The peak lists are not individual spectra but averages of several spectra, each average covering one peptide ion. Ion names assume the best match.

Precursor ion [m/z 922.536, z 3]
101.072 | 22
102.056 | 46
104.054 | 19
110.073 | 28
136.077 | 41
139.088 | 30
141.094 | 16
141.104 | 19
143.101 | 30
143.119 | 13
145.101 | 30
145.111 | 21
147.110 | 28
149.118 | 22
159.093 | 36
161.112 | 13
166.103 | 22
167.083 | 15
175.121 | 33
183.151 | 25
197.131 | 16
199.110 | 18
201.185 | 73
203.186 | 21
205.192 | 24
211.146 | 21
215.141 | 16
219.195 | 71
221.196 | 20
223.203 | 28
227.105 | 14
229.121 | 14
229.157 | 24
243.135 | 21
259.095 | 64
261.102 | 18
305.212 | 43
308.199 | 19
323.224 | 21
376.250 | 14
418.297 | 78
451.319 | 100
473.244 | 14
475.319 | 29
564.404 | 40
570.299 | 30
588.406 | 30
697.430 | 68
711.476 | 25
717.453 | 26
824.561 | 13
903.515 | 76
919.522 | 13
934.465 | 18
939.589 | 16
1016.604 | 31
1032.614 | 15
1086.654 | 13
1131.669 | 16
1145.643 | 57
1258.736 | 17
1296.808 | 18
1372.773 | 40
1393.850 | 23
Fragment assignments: 451.319 y(1)+ +K(itraq8), 564.404 y(2)+ +L, 711.476 y(3)+ +F, 824.561 y(4)+ +L, 939.589 y(5)+ +D, 1086.654 y(6)+ +F, 1296.808 y(8)+ +PL, 1393.850 y(9)+ +P, 697.430 y(9)++, 418.297 b(1)+ +(itraq8)-L, 475.319 b(2)+ +G, 588.406 b(3)+ +I, 717.453 b(4)+ +E, 903.515 b(6)+ +EG, 1016.604 b(7)+ +I, 1145.643 b(8)+ +E, 1258.736 b(9)+ +L, 1372.773 b(10)+ +N, 308.199 internal PPL, 473.244 internal PLFD, 570.299 internal PPLFD, 102.056 Imm-E, 305.212 whole tag
Interpretation: (itraq8)-LGIEEGIELNPPLFDLFLK(itraq8) (0.99)
Mods: an iTRAQ 8-plex tag on the N-terminus and an iTRAQ 8-plex tag on K19; Elemental formula: C117[13C]14H209N27[15N]2O35; Calculated monoisotopic mass: 2764.5876 Da; Cleavages seen: 16 of 18; From protein: Phosphoribosylaminoimidazole-succinocarboxamide synthase (purC, P0A7D7); Protein positions: 105-123; Organism: Escherichia coli

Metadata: Sample source (organism): Escherichia coli. Fragmentation = HCD.